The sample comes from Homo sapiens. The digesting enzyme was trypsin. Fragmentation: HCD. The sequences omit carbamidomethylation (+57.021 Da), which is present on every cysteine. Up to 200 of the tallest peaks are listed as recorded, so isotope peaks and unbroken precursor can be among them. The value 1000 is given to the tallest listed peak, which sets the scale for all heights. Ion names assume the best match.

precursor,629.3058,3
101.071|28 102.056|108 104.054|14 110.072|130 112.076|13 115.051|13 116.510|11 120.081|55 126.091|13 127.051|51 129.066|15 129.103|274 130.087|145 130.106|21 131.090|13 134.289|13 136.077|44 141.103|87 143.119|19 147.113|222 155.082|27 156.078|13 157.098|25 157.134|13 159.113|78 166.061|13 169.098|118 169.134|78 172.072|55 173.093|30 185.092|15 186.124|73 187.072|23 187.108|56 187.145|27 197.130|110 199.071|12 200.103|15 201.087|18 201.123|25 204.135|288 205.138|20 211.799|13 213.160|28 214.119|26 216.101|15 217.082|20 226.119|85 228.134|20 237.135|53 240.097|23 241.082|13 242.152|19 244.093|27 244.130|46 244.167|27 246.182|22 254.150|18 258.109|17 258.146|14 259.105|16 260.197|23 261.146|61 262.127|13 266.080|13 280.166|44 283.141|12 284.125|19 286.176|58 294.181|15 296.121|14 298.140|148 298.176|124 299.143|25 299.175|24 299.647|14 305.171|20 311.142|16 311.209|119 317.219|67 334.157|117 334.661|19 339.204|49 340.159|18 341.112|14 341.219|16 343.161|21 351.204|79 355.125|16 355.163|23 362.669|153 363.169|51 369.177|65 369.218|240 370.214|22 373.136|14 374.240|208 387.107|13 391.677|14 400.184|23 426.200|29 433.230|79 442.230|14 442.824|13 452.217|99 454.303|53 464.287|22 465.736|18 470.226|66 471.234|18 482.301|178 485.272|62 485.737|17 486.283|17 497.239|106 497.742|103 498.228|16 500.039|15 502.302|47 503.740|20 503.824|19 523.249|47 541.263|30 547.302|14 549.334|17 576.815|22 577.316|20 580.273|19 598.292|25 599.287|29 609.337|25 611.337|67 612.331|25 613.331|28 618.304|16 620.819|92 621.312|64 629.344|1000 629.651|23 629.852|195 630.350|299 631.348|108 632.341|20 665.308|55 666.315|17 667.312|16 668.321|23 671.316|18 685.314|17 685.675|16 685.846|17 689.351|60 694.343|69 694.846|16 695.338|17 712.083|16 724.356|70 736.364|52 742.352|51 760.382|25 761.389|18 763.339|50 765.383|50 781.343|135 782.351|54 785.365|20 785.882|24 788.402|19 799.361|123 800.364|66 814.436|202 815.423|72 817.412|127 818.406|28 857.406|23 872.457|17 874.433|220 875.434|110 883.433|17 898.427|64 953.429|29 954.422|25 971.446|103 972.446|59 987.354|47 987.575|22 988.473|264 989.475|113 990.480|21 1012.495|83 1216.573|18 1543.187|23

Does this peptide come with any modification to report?
None.

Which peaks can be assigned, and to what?
147.113 (y1); 204.135 (y2); 317.219 (y3); 159.113 (y3 2+); 374.240 (y4); 502.302 (y5); 760.382 (y7); 817.412 (y8); 874.433 (y9); 988.473 (y10); 169.098 (b2); 298.140 (b3); 369.177 (b4); 470.226 (b5); 541.263 (b6); 598.292 (b7); 685.314 (b8); 799.361 (b10); 898.427 (b11); 129.103 (y1-H2O); 130.087 (y1-NH3); 186.124 (y2-H2O); 187.108 (y2-NH3); 485.272 (y5-NH3); 613.331 (y6-H2O); 857.406 (y9-NH3); 971.446 (y10-NH3); 485.737 (y10-H2O 2+); 785.882 (y18-H2O 2+); 452.217 (b5-H2O); 523.249 (b6-H2O); 580.273 (b7-H2O); 781.343 (b10-H2O); 141.103 (a2); 442.230 (a5); 115.051 (GG internal); 129.066 (AG internal); 155.082 (AT-H2O internal); 157.098 (GV internal); 172.072 (NG internal); 173.093 (AT internal); 187.072 (GE internal); 201.087 (AE internal); 214.119 (VN internal); 216.101 (AGS internal); 226.119 (ATA-H2O internal); 228.134 (GLG internal); 240.097 (EQ-H2O internal); 244.093 (GGE internal); 244.130 (ATA internal); 258.109 (EQ internal); 259.105 (GSGG internal); 299.175 (QGL internal); 373.136 (GGEE internal); 101.071 (immonium Q); 102.056 (immonium E); 130.106 (y1-H2O isotope); 131.090 (y1-NH3 isotope); 205.138 (y2 isotope); 299.143 (b3 isotope); 471.234 (b5 isotope); 761.389 (y7 isotope); 782.351 (b10-H2O isotope); 800.364 (b10 isotope); 875.434 (y9 isotope); 972.446 (y10-NH3 isotope); 989.475 (y10 isotope); 990.480 (y10 2nd isotope)

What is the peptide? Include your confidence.
1) PAEATAGSGGVNGGEEQGLGK - 0.99